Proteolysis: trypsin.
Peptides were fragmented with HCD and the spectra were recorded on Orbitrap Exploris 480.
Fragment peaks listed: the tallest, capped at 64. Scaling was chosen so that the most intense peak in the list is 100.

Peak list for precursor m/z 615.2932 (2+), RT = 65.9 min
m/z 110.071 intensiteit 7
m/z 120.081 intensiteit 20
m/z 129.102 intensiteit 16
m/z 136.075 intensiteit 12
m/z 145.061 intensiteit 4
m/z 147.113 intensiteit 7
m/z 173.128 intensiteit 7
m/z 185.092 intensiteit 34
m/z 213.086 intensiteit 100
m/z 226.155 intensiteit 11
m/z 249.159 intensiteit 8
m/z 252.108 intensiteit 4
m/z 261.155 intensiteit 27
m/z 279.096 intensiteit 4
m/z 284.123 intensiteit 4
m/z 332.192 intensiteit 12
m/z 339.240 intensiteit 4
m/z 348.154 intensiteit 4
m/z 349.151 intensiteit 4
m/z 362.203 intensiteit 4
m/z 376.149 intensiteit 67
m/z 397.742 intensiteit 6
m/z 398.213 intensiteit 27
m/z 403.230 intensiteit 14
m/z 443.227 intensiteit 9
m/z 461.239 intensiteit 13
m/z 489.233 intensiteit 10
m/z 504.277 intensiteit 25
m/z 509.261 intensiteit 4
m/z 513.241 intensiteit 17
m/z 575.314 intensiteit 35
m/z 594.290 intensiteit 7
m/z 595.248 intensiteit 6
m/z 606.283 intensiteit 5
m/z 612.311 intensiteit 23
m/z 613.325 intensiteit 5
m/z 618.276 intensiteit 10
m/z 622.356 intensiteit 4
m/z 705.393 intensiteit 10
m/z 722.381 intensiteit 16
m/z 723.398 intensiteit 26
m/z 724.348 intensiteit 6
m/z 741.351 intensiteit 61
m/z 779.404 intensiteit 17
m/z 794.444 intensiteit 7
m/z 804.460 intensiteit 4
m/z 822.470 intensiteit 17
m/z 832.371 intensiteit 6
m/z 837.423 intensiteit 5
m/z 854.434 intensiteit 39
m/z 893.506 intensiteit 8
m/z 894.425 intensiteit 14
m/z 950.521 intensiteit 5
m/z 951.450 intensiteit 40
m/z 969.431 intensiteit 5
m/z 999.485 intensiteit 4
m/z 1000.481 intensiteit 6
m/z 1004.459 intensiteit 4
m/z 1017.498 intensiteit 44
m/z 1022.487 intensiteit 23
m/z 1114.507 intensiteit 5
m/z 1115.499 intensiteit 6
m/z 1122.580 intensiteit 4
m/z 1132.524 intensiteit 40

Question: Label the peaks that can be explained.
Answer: b2 at 213.086; b3 at 376.149; y6 at 741.351; y8 at 1017.498; y9 at 1132.524; y7 at 854.434; a2 at 185.092; y2 at 261.155; y3 at 398.213; y5 at 612.311; y4 at 513.241; y1-18 at 129.102; a4 at 461.239; imm Y at 136.075; b4 at 489.233; b5 at 618.276; y1 at 147.113; imm H at 110.071; b7 at 832.371; y9-17 at 1115.499; precursor-18^2+ at 606.283; y9-18 at 1114.507; b8 at 969.431; y8-18 at 999.485; internal HN at 252.108; internal DY at 279.096; a3 at 348.154

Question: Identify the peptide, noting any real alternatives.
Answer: PDYIEVDHNK
Certainty: 99%

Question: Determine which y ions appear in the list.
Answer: y1, y2, y3, y4, y5, y6, y7, y8 and y9.

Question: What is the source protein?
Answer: Small ribosomal subunit protein uS4 (rpsD, Q1MG11, Rhizobium johnstonii), residues 165 to 174 (other genes whose proteins hold it: 1).